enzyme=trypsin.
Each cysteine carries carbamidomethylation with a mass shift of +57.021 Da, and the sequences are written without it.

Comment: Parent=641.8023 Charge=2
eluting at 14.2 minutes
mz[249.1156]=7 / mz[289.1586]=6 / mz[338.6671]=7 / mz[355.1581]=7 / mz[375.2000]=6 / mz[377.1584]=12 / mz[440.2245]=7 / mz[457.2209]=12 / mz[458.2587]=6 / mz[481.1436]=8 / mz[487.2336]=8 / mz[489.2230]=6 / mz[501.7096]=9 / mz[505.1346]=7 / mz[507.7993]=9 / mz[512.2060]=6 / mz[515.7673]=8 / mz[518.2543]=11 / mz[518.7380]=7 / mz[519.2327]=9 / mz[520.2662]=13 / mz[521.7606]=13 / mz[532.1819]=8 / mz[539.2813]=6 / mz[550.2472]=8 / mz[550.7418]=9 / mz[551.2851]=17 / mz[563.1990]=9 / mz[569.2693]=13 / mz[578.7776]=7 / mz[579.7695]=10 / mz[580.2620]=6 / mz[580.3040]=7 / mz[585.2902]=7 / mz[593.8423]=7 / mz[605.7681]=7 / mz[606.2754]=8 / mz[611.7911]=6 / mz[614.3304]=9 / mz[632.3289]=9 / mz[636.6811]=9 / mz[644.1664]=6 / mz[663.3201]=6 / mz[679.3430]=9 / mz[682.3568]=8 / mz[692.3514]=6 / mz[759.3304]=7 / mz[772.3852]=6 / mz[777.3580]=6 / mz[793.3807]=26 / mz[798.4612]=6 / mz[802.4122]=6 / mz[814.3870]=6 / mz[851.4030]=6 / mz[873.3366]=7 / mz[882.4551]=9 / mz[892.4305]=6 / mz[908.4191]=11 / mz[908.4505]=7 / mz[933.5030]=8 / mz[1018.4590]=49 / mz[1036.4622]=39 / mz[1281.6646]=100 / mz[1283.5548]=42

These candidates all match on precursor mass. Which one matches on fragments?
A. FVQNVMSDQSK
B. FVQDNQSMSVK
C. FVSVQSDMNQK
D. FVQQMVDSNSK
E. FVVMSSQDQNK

Option B. Matches among the b and y ions: 4 for A, 7 for B, 2 for C, 5 for D and 2 for E.

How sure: confident
Explained peaks: 551.2851 y5 | 679.3430 y6 | 793.3807 y7 | 908.4191 y8 | 1036.4622 y9 | 518.7380 y9++ | 375.2000 b3 | 1018.4590 y9-H2O